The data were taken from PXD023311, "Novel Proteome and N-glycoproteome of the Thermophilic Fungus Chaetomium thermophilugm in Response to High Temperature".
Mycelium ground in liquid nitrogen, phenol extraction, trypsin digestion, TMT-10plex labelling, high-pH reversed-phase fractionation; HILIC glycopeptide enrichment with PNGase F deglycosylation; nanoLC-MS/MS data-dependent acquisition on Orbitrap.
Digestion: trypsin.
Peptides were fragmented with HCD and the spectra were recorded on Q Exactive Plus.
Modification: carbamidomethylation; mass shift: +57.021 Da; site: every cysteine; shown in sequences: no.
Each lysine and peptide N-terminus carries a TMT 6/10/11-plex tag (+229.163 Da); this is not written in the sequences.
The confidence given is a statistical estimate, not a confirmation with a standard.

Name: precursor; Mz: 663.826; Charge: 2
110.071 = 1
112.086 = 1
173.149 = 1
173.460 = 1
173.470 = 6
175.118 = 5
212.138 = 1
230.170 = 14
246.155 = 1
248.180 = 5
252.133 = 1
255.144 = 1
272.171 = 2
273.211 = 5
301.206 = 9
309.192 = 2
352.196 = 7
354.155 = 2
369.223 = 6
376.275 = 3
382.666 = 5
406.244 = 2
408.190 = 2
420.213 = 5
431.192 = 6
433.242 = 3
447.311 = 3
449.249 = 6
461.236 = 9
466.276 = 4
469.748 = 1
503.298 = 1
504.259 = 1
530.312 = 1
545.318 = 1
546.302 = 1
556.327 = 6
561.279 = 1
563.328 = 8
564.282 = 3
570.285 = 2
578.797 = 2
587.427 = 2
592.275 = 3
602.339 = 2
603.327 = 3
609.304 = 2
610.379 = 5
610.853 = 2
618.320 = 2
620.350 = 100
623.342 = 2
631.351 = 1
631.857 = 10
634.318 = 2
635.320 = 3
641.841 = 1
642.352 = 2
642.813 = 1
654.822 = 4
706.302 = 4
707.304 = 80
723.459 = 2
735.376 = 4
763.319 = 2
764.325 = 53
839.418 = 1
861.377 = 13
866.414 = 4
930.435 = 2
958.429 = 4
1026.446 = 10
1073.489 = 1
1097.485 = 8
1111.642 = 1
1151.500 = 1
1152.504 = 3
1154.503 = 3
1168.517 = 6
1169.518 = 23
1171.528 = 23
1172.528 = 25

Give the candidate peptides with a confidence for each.
ACMDGPPPPR (0.99)

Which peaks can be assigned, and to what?
y6 at 620.350 | b4 at 707.304 | b5 at 764.325 | tag ion at 230.170 | b6 at 861.377 | y9 at 1026.446 | b1 at 301.206 | b2 at 461.236 | y5 at 563.328 | y3-NH3 at 352.196 | y4-NH3 at 449.249 | y3 at 369.223 | y1 at 175.118 | a1 at 273.211 | y7 at 735.376 | prec-H2O++ at 654.822 | y8 at 866.414 | y4 at 466.276 | b7 at 958.429 | a3 at 564.282 | y6-NH3 at 603.327 | a2 at 433.242 | b3 at 592.275 | a7 at 930.435 | y2 at 272.171 | y5-NH3 at 546.302 | int GPP at 252.133 | y2-NH3 at 255.144 | imm. R-NH3 at 112.086

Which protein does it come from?
Small ribosomal subunit protein mS37 (CTHT_0019770, G0S359, Chaetomium thermophilum), residues 58 to 67.